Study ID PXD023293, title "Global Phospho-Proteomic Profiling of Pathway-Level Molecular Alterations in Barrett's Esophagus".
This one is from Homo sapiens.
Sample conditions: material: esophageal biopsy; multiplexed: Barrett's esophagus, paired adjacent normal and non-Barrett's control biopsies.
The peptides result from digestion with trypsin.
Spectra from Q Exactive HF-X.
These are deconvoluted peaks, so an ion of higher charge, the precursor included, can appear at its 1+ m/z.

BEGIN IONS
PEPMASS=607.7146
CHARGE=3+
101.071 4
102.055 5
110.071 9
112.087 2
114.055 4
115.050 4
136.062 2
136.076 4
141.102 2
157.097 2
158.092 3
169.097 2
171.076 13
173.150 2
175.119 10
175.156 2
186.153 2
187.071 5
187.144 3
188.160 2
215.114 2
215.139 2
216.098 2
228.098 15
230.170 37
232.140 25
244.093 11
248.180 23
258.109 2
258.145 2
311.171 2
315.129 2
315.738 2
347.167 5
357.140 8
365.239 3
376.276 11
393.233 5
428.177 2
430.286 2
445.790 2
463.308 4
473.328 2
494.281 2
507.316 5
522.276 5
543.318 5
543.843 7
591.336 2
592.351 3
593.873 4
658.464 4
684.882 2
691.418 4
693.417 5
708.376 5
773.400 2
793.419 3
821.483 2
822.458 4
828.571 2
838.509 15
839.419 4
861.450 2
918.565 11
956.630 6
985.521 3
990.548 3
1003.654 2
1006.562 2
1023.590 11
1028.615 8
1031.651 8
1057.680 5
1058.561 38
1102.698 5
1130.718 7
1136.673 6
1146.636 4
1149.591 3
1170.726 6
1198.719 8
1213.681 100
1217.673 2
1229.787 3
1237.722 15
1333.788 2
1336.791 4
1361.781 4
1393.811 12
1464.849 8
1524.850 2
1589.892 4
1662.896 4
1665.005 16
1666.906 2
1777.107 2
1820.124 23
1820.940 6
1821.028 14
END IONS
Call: [TMT6plex]-TK[TMT6plex]TEIVVESK[TMT6plex], fairly confident
Formula: C73[13C]12H148N15[15N]3O24
Theoretical neutral mass: 1820.1228 Da
Precursor error: -0.4 ppm
Matched intensity: 13%
Backbone bonds with an ion: 6 of 9
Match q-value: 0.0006
Protein match: Synemin (SYNM, O15061)
Residues: 682-691
Organism: Homo sapiens
Measured neutral mass: 1820.122 Da
Peak annotations: 102.055 = imm E, 230.170 = cleaved tag, 376.276 = y1, 463.308 = y2, 592.351 = y3, 691.418 = y4, 918.565 = b4, 1003.654 = a5, 1031.651 = b5, 1130.718 = b6, 1229.787 = b7